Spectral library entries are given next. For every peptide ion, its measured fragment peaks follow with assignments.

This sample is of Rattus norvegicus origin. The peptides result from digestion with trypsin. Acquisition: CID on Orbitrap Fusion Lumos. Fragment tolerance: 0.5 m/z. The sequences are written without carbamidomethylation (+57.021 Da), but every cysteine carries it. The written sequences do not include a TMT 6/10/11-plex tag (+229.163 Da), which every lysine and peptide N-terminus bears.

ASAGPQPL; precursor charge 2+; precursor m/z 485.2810
229.21	52	y2
371.22	4	b2-NH3
376.22	2	?
388.25	1	?
394.80	2	?
419.70	7	?
441.07	1	?
453.28	2	?
454.24	2	?
457.30	2	?
459.27	2	?
462.32	2	?
463.38	2	?
467.16	12	?
468.41	1	?
472.89	1	?
473.57	1	?
476.36	18	parent-H2O++
478.73	2	?
511.11	2	?
516.29	2	b4
701.39	1	?
740.50	1	?
741.38	100	b6
Match confidence: 0.98

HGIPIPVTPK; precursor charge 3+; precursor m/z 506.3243
237.25	6	y2++
287.78	6	y3++
298.16	5	?
317.77	4	b4++
360.42	6	?
374.36	22	b5++
376.50	14	?
377.33	4	?
385.78	100	y5++
422.71	5	b6++
423.57	3	?
425.51	3	?
440.74	8	?
456.80	3	?
458.08	4	?
472.30	24	b7++
473.26	38	y2
474.31	10	y2 isotope
475.23	3	?
478.38	4	?
488.32	6	?
489.40	4	?
491.03	17	y7++
493.77	7	?
494.87	7	?
497.21	13	?
500.26	21	parent-H2O+++
501.55	3	?
513.88	12	b8-H2O++
523.00	34	b8++
537.31	13	b3
538.28	4	b3 isotope
574.36	15	y3
575.38	6	y3 isotope
622.69	3	?
746.39	3	?
747.45	50	b5
748.46	14	b5 isotope
770.46	15	y5
771.44	4	y5 isotope
Match confidence: 0.99